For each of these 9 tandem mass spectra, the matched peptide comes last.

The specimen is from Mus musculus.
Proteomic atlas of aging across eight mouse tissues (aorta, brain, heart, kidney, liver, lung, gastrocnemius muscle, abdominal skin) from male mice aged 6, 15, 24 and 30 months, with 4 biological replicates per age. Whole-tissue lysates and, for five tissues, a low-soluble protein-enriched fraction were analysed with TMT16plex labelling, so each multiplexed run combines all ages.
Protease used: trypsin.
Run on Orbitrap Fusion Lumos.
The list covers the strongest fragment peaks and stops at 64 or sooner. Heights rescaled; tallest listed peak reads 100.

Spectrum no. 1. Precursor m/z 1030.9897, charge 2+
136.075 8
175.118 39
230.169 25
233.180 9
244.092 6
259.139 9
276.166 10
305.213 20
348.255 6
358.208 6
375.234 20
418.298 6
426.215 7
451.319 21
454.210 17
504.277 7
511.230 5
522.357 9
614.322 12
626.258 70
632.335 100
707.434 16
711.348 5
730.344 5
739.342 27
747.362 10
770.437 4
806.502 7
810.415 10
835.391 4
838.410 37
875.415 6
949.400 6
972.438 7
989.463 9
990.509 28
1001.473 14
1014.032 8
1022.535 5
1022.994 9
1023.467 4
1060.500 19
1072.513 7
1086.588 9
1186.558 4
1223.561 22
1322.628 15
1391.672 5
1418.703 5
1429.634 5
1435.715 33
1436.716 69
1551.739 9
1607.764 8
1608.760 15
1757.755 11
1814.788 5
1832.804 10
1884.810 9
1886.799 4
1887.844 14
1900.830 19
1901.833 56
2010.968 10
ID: [+304.2071]-C[+45.9877]GDIVYANQDQEVTR
Confidence in the match: fairly high, 90%
Protein's organism: Mus musculus; Precursor neutral mass: 2059.965 Da
Peak labels:
136.075 8 immonium Y
175.118 39 y1+
230.169 25 ?
233.180 9 ?
244.092 6 internal-QD
259.139 9 y2-NH3+
276.166 10 y2+
305.213 20 intact tag
348.255 6 ?
358.208 6 y3-NH3+
375.234 20 y3+
418.298 6 ?
426.215 7 a1+
451.319 21 ?
454.210 17 b1+
504.277 7 y4+
511.230 5 b2+
522.357 9 ?
614.322 12 y5-H2O+
626.258 70 b3+
632.335 100 y5+
707.434 16 ?
711.348 5 a4+
730.344 5 ?
739.342 27 b4+
747.362 10 y6+
770.437 4 ?
806.502 7 ?
810.415 10 a5+
835.391 4 ?
838.410 37 b5+
875.415 6 y7+
949.400 6 ?
972.438 7 y8-NH3+
989.463 9 y8+
990.509 28 ?
1001.473 14 b6+
1014.032 8 ?
1022.535 5 ?
1022.994 9 ?
1023.467 4 ?
1060.500 19 y9+
1072.513 7 b7+
1086.588 9 ?
1186.558 4 b8+
1223.561 22 y10+
1322.628 15 y11+
1391.672 5 ?
1418.703 5 ?
1429.634 5 b10+
1435.715 33 y12+
1436.716 69 ?
1551.739 9 ?
1607.764 8 y14+
1608.760 15 ?
1757.755 11 ?
1814.788 5 ?
1832.804 10 ?
1884.810 9 ?
1886.799 4 ?
1887.844 14 ?
1900.830 19 ?
1901.833 56 ?
2010.968 10 ?

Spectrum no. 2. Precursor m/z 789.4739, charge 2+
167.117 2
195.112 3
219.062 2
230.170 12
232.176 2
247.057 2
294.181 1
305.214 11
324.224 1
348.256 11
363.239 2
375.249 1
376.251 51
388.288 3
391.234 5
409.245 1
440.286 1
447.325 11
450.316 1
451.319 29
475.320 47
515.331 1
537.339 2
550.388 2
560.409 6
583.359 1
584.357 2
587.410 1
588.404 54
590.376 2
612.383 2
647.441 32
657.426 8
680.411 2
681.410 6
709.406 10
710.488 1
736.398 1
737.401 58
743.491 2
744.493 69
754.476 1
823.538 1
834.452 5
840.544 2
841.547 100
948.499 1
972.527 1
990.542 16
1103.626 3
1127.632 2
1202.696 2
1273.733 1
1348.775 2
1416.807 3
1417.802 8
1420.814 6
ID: [+304.2071]-AVLC[+45.9877]PPPVK[+304.2071]
Confidence in the match: fairly high, 90%
Precursor neutral mass: 1576.933 Da
Peak labels:
167.117 2 internal-PP-CO
195.112 3 internal-PP
219.062 2 internal-C[+45.9877]P-CO
230.170 12 ?
232.176 2 ?
247.057 2 internal-C[+45.9877]P
294.181 1 internal-PPV
305.214 11 intact tag
324.224 1 ?
348.256 11 a1+
363.239 2 ?
375.249 1 ?
376.251 51 b1+
388.288 3 ?
391.234 5 internal-PPPV
409.245 1 ?
440.286 1 ?
447.325 11 a2+
450.316 1 ?
451.319 29 y1+
475.320 47 b2+
515.331 1 ?
537.339 2 ?
550.388 2 y2+
560.409 6 a3+
583.359 1 ?
584.357 2 ?
587.410 1 ?
588.404 54 b3+
590.376 2 ?
612.383 2 ?
647.441 32 y3+
657.426 8 ?
680.411 2 ?
681.410 6 ?
709.406 10 a4+
710.488 1 ?
736.398 1 ?
737.401 58 b4+
743.491 2 ?
744.493 69 y4+
754.476 1 ?
823.538 1 ?
834.452 5 b5+
840.544 2 ?
841.547 100 y5+
948.499 1 ?
972.527 1 ?
990.542 16 y6+
1103.626 3 y7+
1127.632 2 b8+
1202.696 2 y8+
1273.733 1 ?
1348.775 2 ?
1416.807 3 ?
1417.802 8 ?
1420.814 6 ?

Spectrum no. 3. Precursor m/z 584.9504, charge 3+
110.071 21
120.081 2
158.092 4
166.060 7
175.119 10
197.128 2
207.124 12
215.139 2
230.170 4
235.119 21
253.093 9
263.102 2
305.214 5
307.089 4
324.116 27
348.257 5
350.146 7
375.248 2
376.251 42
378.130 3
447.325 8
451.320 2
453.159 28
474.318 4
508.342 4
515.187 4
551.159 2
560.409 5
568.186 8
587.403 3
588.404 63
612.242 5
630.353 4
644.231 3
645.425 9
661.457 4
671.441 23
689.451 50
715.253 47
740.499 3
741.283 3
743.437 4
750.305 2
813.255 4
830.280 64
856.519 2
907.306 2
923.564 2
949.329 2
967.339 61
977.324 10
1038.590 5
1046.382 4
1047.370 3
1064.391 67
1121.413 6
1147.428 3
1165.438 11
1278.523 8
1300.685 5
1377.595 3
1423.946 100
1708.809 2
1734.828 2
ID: [+304.2071]-AVITPHDFDEC[+45.9877]R
Confidence in the match: fairly high, 90%
Protein's organism: Mus musculus; Precursor neutral mass: 1751.829 Da
Peak labels:
110.071 21 immonium H
120.081 2 immonium F
158.092 4 y1-NH3+
166.060 7 ?
175.119 10 y1+
197.128 2 internal-IT-H2O
207.124 12 internal-PH-CO
215.139 2 internal-IT
230.170 4 ?
235.119 21 internal-PH
253.093 9 internal-HD
263.102 2 internal-DF
305.214 5 intact tag
307.089 4 y2-NH3+
324.116 27 y2+
348.257 5 a1+
350.146 7 internal-PHD
375.248 2 ?
376.251 42 b1+
378.130 3 internal-DFD
447.325 8 a2+
451.320 2 ?
453.159 28 y3+
474.318 4 ?
508.342 4 ?
515.187 4 internal-HDFD
551.159 2 y4-NH3+
560.409 5 a3+
568.186 8 y4+
587.403 3 ?
588.404 63 b3+
612.242 5 internal-PHDFD
630.353 4 ?
644.231 3 ?
645.425 9 ?
661.457 4 a4+
671.441 23 b4-H2O+
689.451 50 b4+
715.253 47 y5+
740.499 3 ?
741.283 3 internal-PHDFDE
743.437 4 ?
750.305 2 ?
813.255 4 y6-NH3+
830.280 64 y6+
856.519 2 ?
907.306 2 ?
923.564 2 b6+
949.329 2 y7-H2O+
967.339 61 y7+
977.324 10 ?
1038.590 5 b7+
1046.382 4 y8-H2O+
1047.370 3 y8-NH3+
1064.391 67 y8+
1121.413 6 ?
1147.428 3 y9-H2O+
1165.438 11 y9+
1278.523 8 y10+
1300.685 5 b9+
1377.595 3 y11+
1423.946 100 ?
1708.809 2 ?
1734.828 2 ?

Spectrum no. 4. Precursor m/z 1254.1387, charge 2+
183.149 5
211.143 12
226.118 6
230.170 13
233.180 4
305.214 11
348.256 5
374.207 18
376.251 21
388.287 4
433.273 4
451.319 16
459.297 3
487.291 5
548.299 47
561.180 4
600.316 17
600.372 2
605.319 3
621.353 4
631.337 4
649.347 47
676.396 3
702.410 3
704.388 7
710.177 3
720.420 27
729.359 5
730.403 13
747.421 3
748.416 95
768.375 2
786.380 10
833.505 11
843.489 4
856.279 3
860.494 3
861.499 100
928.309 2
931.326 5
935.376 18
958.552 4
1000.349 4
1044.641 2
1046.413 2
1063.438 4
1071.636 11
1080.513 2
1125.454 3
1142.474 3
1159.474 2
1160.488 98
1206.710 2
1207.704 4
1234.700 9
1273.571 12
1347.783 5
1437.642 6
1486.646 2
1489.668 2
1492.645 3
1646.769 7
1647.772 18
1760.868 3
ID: [+304.2071]-AGDTVIPLYIPQC[+45.9877]GEC[+45.9877]K[+304.2071]
Confidence in the match: fairly high, 90%
Protein's organism: Mus musculus; Precursor neutral mass: 2506.263 Da
Peak labels:
183.149 5 internal-IP-CO
211.143 12 internal-IP
226.118 6 internal-PQ
230.170 13 ?
233.180 4 ?
305.214 11 intact tag
348.256 5 a1+
374.207 18 internal-PLY
376.251 21 b1+
388.287 4 ?
433.273 4 b2+
451.319 16 y1+
459.297 3 ?
487.291 5 internal-IPLY
548.299 47 b3+
561.180 4 internal-PQC[+45.9877]GE
600.316 17 y2+
600.372 2 ?
605.319 3 ?
621.353 4 a4+
631.337 4 b4-H2O+
649.347 47 b4+
676.396 3 ?
702.410 3 ?
704.388 7 ?
710.177 3 internal-PQC[+45.9877]GEC[+45.9877]
720.420 27 a5+
729.359 5 y3+
730.403 13 b5-H2O+
747.421 3 ?
748.416 95 b5+
768.375 2 y4-H2O+
786.380 10 y4+
833.505 11 a6+
843.489 4 b6-H2O+
856.279 3 ?
860.494 3 ?
861.499 100 b6+
928.309 2 ?
931.326 5 ?
935.376 18 y5+
958.552 4 b7+
1000.349 4 ?
1044.641 2 ?
1046.413 2 y6-NH3+
1063.438 4 y6+
1071.636 11 b8+
1080.513 2 ?
1125.454 3 ?
1142.474 3 y7-H2O+
1159.474 2 ?
1160.488 98 y7+
1206.710 2 a9+
1207.704 4 ?
1234.700 9 b9+
1273.571 12 y8+
1347.783 5 b10+
1437.642 6 ?
1486.646 2 ?
1489.668 2 ?
1492.645 3 ?
1646.769 7 y11+
1647.772 18 ?
1760.868 3 ?

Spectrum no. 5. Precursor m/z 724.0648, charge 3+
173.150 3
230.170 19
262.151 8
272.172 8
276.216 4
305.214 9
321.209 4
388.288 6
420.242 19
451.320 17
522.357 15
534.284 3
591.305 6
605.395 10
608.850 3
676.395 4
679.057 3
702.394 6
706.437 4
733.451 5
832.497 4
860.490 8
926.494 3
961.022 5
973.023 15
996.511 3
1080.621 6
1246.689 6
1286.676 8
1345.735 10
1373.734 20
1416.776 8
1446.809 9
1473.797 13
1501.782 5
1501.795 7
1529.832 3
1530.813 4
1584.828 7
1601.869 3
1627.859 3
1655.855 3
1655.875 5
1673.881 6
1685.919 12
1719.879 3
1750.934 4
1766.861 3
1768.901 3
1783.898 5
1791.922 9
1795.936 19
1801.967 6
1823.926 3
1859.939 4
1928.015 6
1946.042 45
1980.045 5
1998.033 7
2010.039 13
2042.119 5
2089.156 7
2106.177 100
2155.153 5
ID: [+304.2071]-DNGIRPSSLEQM[+15.9949]AK[+304.2071]
Confidence in the match: high, 99%
Mods: a TMTpro tag on the N-terminus, oxidation on M12 and a TMTpro tag on K14; Calculated mass: 2169.1709 Da; Explained intensity: 30%; Protein's organism: Mus musculus; Precursor neutral mass: 2169.173 Da
Peak labels:
173.150 3 ?
230.170 19 ?
262.151 8 ?
272.172 8 ?
276.216 4 ?
305.214 9 intact tag
321.209 4 ?
388.288 6 ?
420.242 19 b1+
451.320 17 y1+
522.357 15 y2+
534.284 3 b2+
591.305 6 b3+
605.395 10 y3-CH4SO+
608.850 3 ?
676.395 4 ?
679.057 3 ?
702.394 6 ?
706.437 4 ?
733.451 5 y4-CH4SO+
832.497 4 a5+
860.490 8 b5+
926.494 3 y5+
961.022 5 ?
973.023 15 ?
996.511 3 ?
1080.621 6 ?
1246.689 6 y9-CH4SO+
1286.676 8 ?
1345.735 10 a10+
1373.734 20 b10+
1416.776 8 ?
1446.809 9 ?
1473.797 13 a11+
1501.782 5 ?
1501.795 7 b11+
1529.832 3 ?
1530.813 4 ?
1584.828 7 b12-CH4SO+
1601.869 3 ?
1627.859 3 ?
1655.855 3 ?
1655.875 5 b13-CH4SO+
1673.881 6 ?
1685.919 12 ?
1719.879 3 b13+
1750.934 4 y13+
1766.861 3 ?
1768.901 3 ?
1783.898 5 ?
1791.922 9 ?
1795.936 19 ?
1801.967 6 ?
1823.926 3 ?
1859.939 4 ?
1928.015 6 ?
1946.042 45 ?
1980.045 5 ?
1998.033 7 ?
2010.039 13 ?
2042.119 5 ?
2089.156 7 ?
2106.177 100 ?
2155.153 5 ?

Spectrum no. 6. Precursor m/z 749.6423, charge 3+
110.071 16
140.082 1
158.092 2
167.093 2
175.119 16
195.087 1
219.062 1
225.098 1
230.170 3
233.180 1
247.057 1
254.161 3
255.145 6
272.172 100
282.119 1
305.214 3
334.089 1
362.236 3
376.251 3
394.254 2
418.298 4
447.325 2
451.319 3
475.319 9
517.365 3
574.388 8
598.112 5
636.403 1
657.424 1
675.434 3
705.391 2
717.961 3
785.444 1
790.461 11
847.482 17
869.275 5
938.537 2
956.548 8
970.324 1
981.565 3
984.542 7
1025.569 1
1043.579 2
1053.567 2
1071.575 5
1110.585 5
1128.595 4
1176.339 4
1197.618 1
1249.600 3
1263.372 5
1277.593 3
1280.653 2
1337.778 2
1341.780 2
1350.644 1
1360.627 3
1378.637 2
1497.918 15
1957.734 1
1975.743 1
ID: [+304.2071]-GIVTDGHSGC[+45.9877]TPC[+45.9877]SC[+45.9877]DPR
Confidence in the match: fairly high, 90%
Protein's organism: Mus musculus; Precursor neutral mass: 2245.905 Da
Peak labels:
110.071 16 immonium H
140.082 1 ?
158.092 2 y1-NH3+
167.093 2 internal-GH-CO
175.119 16 y1+
195.087 1 internal-GH
219.062 1 internal-PC[+45.9877]-CO
225.098 1 internal-HS
230.170 3 ?
233.180 1 ?
247.057 1 internal-PC[+45.9877]
254.161 3 y2-H2O+
255.145 6 y2-NH3+
272.172 100 y2+
282.119 1 internal-GHS
305.214 3 intact tag
334.089 1 internal-PC[+45.9877]S
362.236 3 b1+
376.251 3 ?
394.254 2 ?
418.298 4 ?
447.325 2 a2+
451.319 3 ?
475.319 9 b2+
517.365 3 ?
574.388 8 b3+
598.112 5 internal-PC[+45.9877]SC[+45.9877]D
636.403 1 ?
657.424 1 b4-H2O+
675.434 3 b4+
705.391 2 ?
717.961 3 ?
785.444 1 ?
790.461 11 b5+
847.482 17 b6+
869.275 5 y7+
938.537 2 ?
956.548 8 a7+
970.324 1 y8+
981.565 3 ?
984.542 7 b7+
1025.569 1 ?
1043.579 2 a8+
1053.567 2 b8-H2O+
1071.575 5 b8+
1110.585 5 b9-H2O+
1128.595 4 b9+
1176.339 4 y10+
1197.618 1 ?
1249.600 3 a10+
1263.372 5 y11+
1277.593 3 b10+
1280.653 2 ?
1337.778 2 ?
1341.780 2 ?
1350.644 1 a11+
1360.627 3 b11-H2O+
1378.637 2 b11+
1497.918 15 ?
1957.734 1 b16-H2O+
1975.743 1 b16+

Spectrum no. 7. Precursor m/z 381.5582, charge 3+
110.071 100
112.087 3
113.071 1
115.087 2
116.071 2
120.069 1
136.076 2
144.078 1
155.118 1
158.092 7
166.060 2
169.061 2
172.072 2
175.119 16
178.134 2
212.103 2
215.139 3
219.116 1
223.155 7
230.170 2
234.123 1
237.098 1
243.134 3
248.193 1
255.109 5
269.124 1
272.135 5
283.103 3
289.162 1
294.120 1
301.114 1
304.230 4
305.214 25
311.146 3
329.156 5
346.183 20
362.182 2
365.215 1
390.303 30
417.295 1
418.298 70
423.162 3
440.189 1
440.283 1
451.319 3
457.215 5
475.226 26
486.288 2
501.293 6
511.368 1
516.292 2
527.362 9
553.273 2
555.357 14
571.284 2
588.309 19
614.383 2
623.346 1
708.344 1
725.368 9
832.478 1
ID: [+304.2071]-LHLEGNR
Confidence in the match: fairly high, 90%
Also possible: [+304.2071]-IHLEGNR (very low, 10%)
Mass alone cannot separate the I and L versions.
Mods: a TMTpro tag on the N-terminus; Calculated mass: 1141.6528 Da; Explained intensity: 83%; Precursor neutral mass: 1141.653 Da
Peak labels (first sequence):
110.071 100 immonium H
112.087 3 immonium R-NH3
113.071 1 ?
115.087 2 ?
116.071 2 ?
120.069 1 ?
136.076 2 ?
144.078 1 internal-GN-CO
155.118 1 ?
158.092 7 y1-NH3+
166.060 2 ?
169.061 2 ?
172.072 2 internal-GN
175.119 16 y1+
178.134 2 ?
212.103 2 ?
215.139 3 internal-LE-CO
219.116 1 ?
223.155 7 ?
230.170 2 ?
234.123 1 ?
237.098 1 ?
243.134 3 internal-LE
248.193 1 ?
255.109 5 ?
269.124 1 ?
272.135 5 y2-NH3+
283.103 3 internal-EGN-H2O
289.162 1 y2+
294.120 1 ?
301.114 1 internal-EGN
304.230 4 ?
305.214 25 intact tag
311.146 3 ?
329.156 5 y3-NH3+
346.183 20 y3+
362.182 2 ?
365.215 1 ?
390.303 30 a1+
417.295 1 ?
418.298 70 b1+
423.162 3 ?
440.189 1 ?
440.283 1 ?
451.319 3 ?
457.215 5 y4-H2O+
475.226 26 y4+
486.288 2 ?
501.293 6 ?
511.368 1 ?
516.292 2 ?
527.362 9 a2+
553.273 2 ?
555.357 14 b2+
571.284 2 y5-NH3+
588.309 19 y5+
614.383 2 ?
623.346 1 ?
708.344 1 y6-NH3+
725.368 9 y6+
832.478 1 ?

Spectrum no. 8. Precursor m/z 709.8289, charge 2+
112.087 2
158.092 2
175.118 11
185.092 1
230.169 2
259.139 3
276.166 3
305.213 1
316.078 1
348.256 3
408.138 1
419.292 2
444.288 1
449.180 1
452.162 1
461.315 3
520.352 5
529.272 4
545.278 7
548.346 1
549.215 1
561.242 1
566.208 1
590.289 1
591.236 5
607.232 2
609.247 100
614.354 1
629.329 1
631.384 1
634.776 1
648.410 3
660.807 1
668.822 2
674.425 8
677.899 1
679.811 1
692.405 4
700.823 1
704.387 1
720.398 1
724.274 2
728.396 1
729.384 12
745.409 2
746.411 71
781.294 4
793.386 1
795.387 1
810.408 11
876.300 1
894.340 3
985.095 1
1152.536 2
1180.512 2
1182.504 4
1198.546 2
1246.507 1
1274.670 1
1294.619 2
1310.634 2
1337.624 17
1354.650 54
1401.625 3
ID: [+304.2071]-RSM[+15.9949]DPSC[+45.9877]TR
Confidence in the match: fairly high, 90%
Protein's organism: Mus musculus; Precursor neutral mass: 1417.643 Da
Peak labels:
112.087 2 immonium R-NH3
158.092 2 y1-NH3+
175.118 11 y1+
185.092 1 ?
230.169 2 ?
259.139 3 y2-NH3+
276.166 3 y2+
305.213 1 intact tag
316.078 1 ?
348.256 3 ?
408.138 1 y3-NH3+
419.292 2 ?
444.288 1 ?
449.180 1 ?
452.162 1 ?
461.315 3 b1+
520.352 5 a2+
529.272 4 ?
545.278 7 ?
548.346 1 b2+
549.215 1 ?
561.242 1 ?
566.208 1 ?
590.289 1 ?
591.236 5 y5-H2O+
607.232 2 ?
609.247 100 y5+
614.354 1 ?
629.329 1 ?
631.384 1 b3-CH4SO+
634.776 1 ?
648.410 3 ?
660.807 1 ?
668.822 2 ?
674.425 8 ?
677.899 1 ?
679.811 1 ?
692.405 4 ?
700.823 1 prec-H2O++
704.387 1 ?
720.398 1 ?
724.274 2 y6+
728.396 1 ?
729.384 12 ?
745.409 2 ?
746.411 71 b4-CH4SO+
781.294 4 ?
793.386 1 b4-NH3+
795.387 1 ?
810.408 11 b4+
876.300 1 ?
894.340 3 y8-CH4SO+
985.095 1 ?
1152.536 2 ?
1180.512 2 ?
1182.504 4 ?
1198.546 2 ?
1246.507 1 ?
1274.670 1 ?
1294.619 2 ?
1310.634 2 ?
1337.624 17 ?
1354.650 54 ?
1401.625 3 ?

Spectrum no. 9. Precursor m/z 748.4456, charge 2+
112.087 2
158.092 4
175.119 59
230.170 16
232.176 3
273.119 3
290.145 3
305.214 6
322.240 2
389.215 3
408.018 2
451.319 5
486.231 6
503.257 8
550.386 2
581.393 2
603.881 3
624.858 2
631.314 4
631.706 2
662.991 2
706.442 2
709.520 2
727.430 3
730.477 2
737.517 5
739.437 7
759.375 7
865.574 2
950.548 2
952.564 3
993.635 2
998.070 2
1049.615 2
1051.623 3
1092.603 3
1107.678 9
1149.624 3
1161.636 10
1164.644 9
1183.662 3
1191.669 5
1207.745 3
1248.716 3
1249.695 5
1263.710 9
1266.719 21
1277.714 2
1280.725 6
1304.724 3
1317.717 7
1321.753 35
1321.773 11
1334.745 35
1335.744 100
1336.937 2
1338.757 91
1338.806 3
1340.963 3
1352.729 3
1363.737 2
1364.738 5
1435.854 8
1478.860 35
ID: [+304.2071]-K[+304.2071]QQNVDR
Confidence in the match: high, 99%
Mods: a TMTpro tag on the N-terminus and a TMTpro tag on K1; Calculated mass: 1494.8764 Da; Explained intensity: 24%; Protein's organism: Mus musculus; Precursor neutral mass: 1494.877 Da
Peak labels:
112.087 2 immonium R-NH3
158.092 4 y1-NH3+
175.119 59 y1+
230.170 16 ?
232.176 3 ?
273.119 3 y2-NH3+
290.145 3 y2+
305.214 6 intact tag
322.240 2 ?
389.215 3 y3+
408.018 2 ?
451.319 5 ?
486.231 6 y4-NH3+
503.257 8 y4+
550.386 2 ?
581.393 2 ?
603.881 3 b5++
624.858 2 ?
631.314 4 y5+
631.706 2 ?
662.991 2 ?
706.442 2 ?
709.520 2 a1+
727.430 3 ?
730.477 2 ?
737.517 5 b1+
739.437 7 prec-H2O++
759.375 7 y6+
865.574 2 b2+
950.548 2 ?
952.564 3 ?
993.635 2 b3+
998.070 2 ?
1049.615 2 ?
1051.623 3 ?
1092.603 3 ?
1107.678 9 b4+
1149.624 3 ?
1161.636 10 ?
1164.644 9 ?
1183.662 3 ?
1191.669 5 ?
1207.745 3 ?
1248.716 3 ?
1249.695 5 ?
1263.710 9 ?
1266.719 21 ?
1277.714 2 ?
1280.725 6 ?
1304.724 3 ?
1317.717 7 ?
1321.753 35 ?
1321.773 11 b6+
1334.745 35 ?
1335.744 100 ?
1336.937 2 ?
1338.757 91 ?
1338.806 3 ?
1340.963 3 ?
1352.729 3 ?
1363.737 2 ?
1364.738 5 ?
1435.854 8 ?
1478.860 35 ?